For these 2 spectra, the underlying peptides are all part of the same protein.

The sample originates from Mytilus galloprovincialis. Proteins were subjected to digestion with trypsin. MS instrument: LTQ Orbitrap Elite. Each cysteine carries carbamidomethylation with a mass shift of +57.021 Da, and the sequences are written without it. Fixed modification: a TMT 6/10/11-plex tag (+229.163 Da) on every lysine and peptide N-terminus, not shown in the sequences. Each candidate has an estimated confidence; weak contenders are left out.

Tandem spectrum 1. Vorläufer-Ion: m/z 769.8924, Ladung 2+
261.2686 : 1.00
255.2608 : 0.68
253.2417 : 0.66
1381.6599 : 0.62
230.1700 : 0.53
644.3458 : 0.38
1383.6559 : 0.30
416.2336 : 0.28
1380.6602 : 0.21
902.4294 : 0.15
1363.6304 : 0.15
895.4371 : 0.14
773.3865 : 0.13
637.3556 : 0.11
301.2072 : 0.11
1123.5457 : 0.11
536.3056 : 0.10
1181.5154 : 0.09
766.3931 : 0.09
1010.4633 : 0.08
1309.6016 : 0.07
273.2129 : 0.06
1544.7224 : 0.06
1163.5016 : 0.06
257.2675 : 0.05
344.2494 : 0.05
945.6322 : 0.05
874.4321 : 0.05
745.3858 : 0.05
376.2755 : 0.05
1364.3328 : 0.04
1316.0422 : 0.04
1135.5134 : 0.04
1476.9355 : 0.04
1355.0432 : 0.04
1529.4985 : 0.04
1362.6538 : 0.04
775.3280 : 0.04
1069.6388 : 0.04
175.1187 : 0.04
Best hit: ADLDEETCK 99%
What each peak is: 376.2755 (y1); 536.3056 (y2); 637.3556 (y3); 766.3931 (y4); 895.4371 (y5); 1010.4633 (y6); 1123.5457 (y7); 301.2072 (b1); 416.2336 (b2); 644.3458 (b4); 773.3865 (b5); 902.4294 (b6); 1163.5016 (b8); 273.2129 (a1); 874.4321 (a6); 1135.5134 (a8); 230.1700 (cleaved tag)

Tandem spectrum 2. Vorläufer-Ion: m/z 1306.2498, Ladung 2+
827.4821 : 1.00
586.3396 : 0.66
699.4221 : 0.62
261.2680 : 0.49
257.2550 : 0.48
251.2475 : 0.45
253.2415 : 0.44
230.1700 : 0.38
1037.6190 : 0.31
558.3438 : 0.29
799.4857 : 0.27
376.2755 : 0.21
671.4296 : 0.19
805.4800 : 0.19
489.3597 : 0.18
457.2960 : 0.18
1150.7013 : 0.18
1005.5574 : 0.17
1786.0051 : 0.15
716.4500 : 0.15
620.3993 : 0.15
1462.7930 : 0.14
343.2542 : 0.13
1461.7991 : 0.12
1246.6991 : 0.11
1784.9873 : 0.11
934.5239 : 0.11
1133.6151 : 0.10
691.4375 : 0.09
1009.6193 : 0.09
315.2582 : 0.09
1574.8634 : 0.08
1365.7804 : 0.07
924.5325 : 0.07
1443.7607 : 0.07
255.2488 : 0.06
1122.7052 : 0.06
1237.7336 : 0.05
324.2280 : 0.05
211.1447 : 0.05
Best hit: LNELQPLISQLQAENAMLK 99%
What each peak is: 376.2755 (y1); 489.3597 (y2); 620.3993 (y3); 691.4375 (y4); 805.4800 (y5); 934.5239 (y6); 1005.5574 (y7); 1133.6151 (y8); 1246.6991 (y9); 1461.7991 (y11); 1574.8634 (y12); 343.2542 (b1); 457.2960 (b2); 586.3396 (b3); 699.4221 (b4); 827.4821 (b5); 924.5325 (b6); 1037.6190 (b7); 1150.7013 (b8); 1237.7336 (b9); 1365.7804 (b10); 315.2582 (a1); 558.3438 (a3); 671.4296 (a4); 799.4857 (a5); 1009.6193 (a7); 1122.7052 (a8); 211.1447 (int PL); 324.2280 (int PLI); 230.1700 (cleaved tag); 1462.7930 (y11 M+1)

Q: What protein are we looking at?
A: Uncharacterized protein (MGAL_10B077567, A0A8B6HIW0).

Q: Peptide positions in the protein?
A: ADLDEETCK (231-239), LNELQPLISQLQAENAMLK (346-364).

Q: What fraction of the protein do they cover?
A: 5% of the protein: 28 of 599 residues.